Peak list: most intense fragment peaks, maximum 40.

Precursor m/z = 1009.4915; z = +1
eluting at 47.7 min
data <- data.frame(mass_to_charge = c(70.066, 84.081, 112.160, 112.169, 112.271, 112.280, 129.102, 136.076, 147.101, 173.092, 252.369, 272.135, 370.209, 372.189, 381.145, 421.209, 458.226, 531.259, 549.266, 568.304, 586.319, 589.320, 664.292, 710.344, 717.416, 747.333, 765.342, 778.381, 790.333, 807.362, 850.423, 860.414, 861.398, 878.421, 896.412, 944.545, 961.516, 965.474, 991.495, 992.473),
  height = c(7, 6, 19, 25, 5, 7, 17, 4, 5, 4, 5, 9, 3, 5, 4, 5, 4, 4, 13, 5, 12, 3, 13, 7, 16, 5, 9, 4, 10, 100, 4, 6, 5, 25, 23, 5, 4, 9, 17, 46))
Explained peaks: 136.076 [imm Y]; 272.135 [b2+]; 421.209 [int. VYTG]; 458.226 [y5-H2O+]; 790.333 [b7-NH3+]; 807.362 [b7+]; 991.495 [p-H2O+]; 992.473 [p-NH3+]
Potential peptides: {"RDVYTGDAL": "90%"}
Calculated monoisotopic mass: 1008.4876 Da
Precursor error: -3.4 ppm
Explained intensity: 41%
Cleavages seen: 2 of 8
Protein's organism: Homo sapiens
Stretches of unproven order: R1-D2, V3-D7, A8-L9

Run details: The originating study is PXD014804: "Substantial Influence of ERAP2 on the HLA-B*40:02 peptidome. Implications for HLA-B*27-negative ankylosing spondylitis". The origin of the sample is Homo sapiens. The sample: strain: HMy2.C1R transfected with HLA-B*40:02; material: B lymphoblastoid cells; extract: HLA class I-bound peptides (W6/32 immunoaffinity, acid elution). The spectra come from peptides that were not subjected to protease digestion. Instrument = Q Exactive; fragmentation = HCD.